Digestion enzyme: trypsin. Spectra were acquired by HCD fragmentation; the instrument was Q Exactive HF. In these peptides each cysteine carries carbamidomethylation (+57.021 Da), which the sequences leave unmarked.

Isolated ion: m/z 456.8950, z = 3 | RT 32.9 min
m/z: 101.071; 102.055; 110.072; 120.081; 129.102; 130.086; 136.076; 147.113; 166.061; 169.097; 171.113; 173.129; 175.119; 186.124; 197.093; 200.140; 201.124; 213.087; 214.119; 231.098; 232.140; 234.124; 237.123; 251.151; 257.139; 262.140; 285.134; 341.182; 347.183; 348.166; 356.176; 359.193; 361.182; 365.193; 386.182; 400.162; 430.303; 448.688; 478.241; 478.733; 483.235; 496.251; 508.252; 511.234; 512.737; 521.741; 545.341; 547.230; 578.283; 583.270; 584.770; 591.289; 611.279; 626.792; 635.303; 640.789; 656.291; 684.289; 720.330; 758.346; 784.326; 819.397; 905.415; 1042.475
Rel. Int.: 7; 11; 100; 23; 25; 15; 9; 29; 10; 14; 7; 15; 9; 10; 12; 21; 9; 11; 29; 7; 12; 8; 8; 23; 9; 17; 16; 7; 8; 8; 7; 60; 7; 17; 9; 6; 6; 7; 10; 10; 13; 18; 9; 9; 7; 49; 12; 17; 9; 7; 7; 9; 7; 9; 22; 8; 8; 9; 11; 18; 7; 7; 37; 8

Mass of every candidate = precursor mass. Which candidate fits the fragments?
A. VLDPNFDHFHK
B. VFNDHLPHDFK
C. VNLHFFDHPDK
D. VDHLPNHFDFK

C (VNLHFFDHPDK). b and y ions matched in the spectrum: 2 for A, 3 for B, 12 for C and 2 for D.

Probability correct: 99%
Matched peaks:
110.072	imm. H
359.193	y(3)
521.741	y(8)++
905.415	y(7)
147.113	y(1)
214.119	b(2)
129.102	y(1)-H2O
120.081	imm. F
251.151	internal LH
635.303	y(10)++
496.251	y(4)
758.346	y(6)
262.140	y(2)
547.230	internal HFFD
365.193	internal NLH
285.134	internal HF
130.086	y(1)-NH3
197.093	b(2)-NH3
213.087	internal PD
186.124	a(2)
478.241	y(4)-H2O
578.283	y(9)++
257.139	internal HF-CO
626.792	y(10)-NH3++
1042.475	y(8)
611.279	y(5)
512.737	y(8)-H2O++
341.182	y(3)-H2O
400.162	internal FDH
Probably mixed in: PTFHVEM(ox)FEGR, charge 3, m/z 455.88; its peaks: y(1) 175.119, y(2) 232.140, y(3) 361.182, b(4) 483.235, y(4) 508.252, y(6) 784.326